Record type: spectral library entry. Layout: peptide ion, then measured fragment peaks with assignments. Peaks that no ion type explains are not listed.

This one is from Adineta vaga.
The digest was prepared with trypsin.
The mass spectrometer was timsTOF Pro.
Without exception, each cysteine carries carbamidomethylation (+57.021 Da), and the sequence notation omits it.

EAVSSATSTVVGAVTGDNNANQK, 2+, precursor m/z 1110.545
275.174	4	y(2)
387.188	6	b(4)
389.214	20	y(3)
456.210	10	b(5)-H2O
460.253	25	y(4)
474.218	8	b(5)
517.261	5	a(6)
527.249	12	b(6)-H2O
545.255	23	b(6)
574.293	8	y(5)
628.296	16	b(7)-H2O
646.305	40	b(7)
688.339	25	y(6)
715.327	25	b(8)-H2O
733.345	28	b(8)
803.364	21	y(7)
816.372	35	b(9)-H2O
834.382	32	b(9)
860.389	62	y(8)
905.462	4	a(10)
915.440	79	b(10)-H2O
933.453	45	b(10)
944.412	7	y(9)-NH3
952.463	5	y(20)-NH3^2
960.960	15	y(20)^2
961.435	91	y(9)
1010.501	3	y(21)^2
1014.510	27	b(11)-H2O
1032.521	70	b(11)
1043.461	4	y(10)-NH3
1060.500	45	y(10)
1071.532	5	b(12)-H2O
1089.545	12	b(12)
1101.533	35	precursor-H2O^2
1131.539	30	y(11)
1142.569	10	b(13)-H2O
1160.578	23	b(13)
1171.538	4	y(12)-NH3
1188.557	100	y(12)
1241.636	10	b(14)-H2O
1259.645	23	b(14)
1287.627	56	y(13)
1342.697	5	b(15)-H2O
1360.700	8	b(15)
1361.697	9	b(15)+i
1386.689	11	y(14)
1487.748	6	y(15)
1574.781	7	y(16)
Reliability: almost certain

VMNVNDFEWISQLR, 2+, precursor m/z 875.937
203.120	4	a(2)
231.117	5	b(2)
317.165	10	a(3)
345.162	52	b(3)
416.234	16	a(4)
416.261	5	y(3)
443.186	5	int. NVND
444.231	23	b(4)
503.296	100	y(4)
541.245	5	b(5)-NH3
558.271	20	b(5)
616.378	51	y(5)
655.290	6	b(6)-H2O
656.267	8	b(6)-NH3
673.298	16	b(6)
703.860	12	y(11)^2
760.882	20	y(12)^2
802.458	60	y(6)
803.340	16	b(7)-NH3
820.371	7	b(7)
826.396	9	y(13)^2
866.935	6	precursor-H2O^2
867.420	17	precursor-NH3^2
931.498	55	y(7)
932.379	6	b(8)-NH3
949.406	5	b(8)
1078.572	37	y(8)
1118.471	4	b(9)-NH3
1193.600	22	y(9)
1248.576	10	b(10)
1290.604	7	y(10)-NH3
1307.640	27	y(10)
1308.637	34	y(10)+i
1406.705	14	y(11)
1520.747	6	y(12)
1521.748	8	y(12)+i
Reliability: almost certain

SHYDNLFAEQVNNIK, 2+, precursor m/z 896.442
225.099	24	b(2)
301.130	10	int. HY
388.163	16	b(3)
488.288	8	y(4)
503.185	15	b(4)
587.350	16	y(5)
617.232	27	b(5)
712.307	7	b(6)-H2O
713.294	8	b(6)-NH3
715.405	21	y(6)
730.319	73	b(6)
766.845	15	b(13)^2
784.387	9	y(13)^2
823.397	13	b(14)^2
843.909	10	y(14)-H2O^2
844.455	12	y(7)
852.924	12	y(14)^2
877.385	32	b(7)
887.434	8	precursor-H2O^2
887.929	64	precursor-NH3^2
898.456	100	y(8)-NH3
915.490	51	y(8)
948.421	13	b(8)
1062.565	23	y(9)
1077.458	11	b(9)
Reliability: almost certain

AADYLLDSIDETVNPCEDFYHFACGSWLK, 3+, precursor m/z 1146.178
258.106	17	b(3)
350.137	4	int. ADY
393.179	29	a(4)
421.175	43	b(4)
463.218	13	int. ADYL
506.261	45	a(5)
533.308	4	y(4)
534.257	100	b(5)
590.331	4	y(5)
619.344	23	a(6)
629.333	5	b(6)-H2O
647.340	89	b(6)
744.365	10	b(7)-H2O
762.368	53	b(7)
765.845	9	y(12)^2
821.395	9	y(7)
831.388	15	b(8)-H2O
849.397	42	b(8)
910.379	4	y(14)^2
910.882	7	y(14)^2+i
958.908	46	y(15)^2
1007.405	3	y(16)-NH3^2
1015.930	43	y(16)^2
1140.178	14	precursor-H2O^3
1140.508	37	precursor-NH3^3
1294.566	28	y(21)^2
1329.576	3	y(22)-NH3^2
1338.081	25	y(22)^2
1387.084	5	y(23)-NH3^2
1395.596	53	y(23)^2
1452.141	28	y(24)^2
1508.674	5	y(25)^2
1647.721	3	y(27)^2
Reliability: almost certain

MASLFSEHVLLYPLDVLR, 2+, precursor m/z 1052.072
290.115	6	b(3)
387.272	18	y(3)
637.296	8	b(6)
669.402	21	y(11)^2
695.417	7	y(6)-NH3
712.437	100	y(6)
748.334	7	b(7)-H2O
777.438	6	y(13)^2
850.974	9	y(14)^2
875.500	42	y(7)
903.400	32	b(8)
907.515	10	y(15)^2
951.037	16	y(16)^2
986.554	9	y(17)^2
988.588	14	y(8)
1002.462	20	b(9)
1043.063	5	precursor-H2O^2
1043.573	8	precursor-NH3^2
1101.677	27	y(9)
1102.675	37	y(9)+i
1115.553	10	b(10)
1200.737	25	y(10)
1228.645	12	b(11)
Reliability: almost certain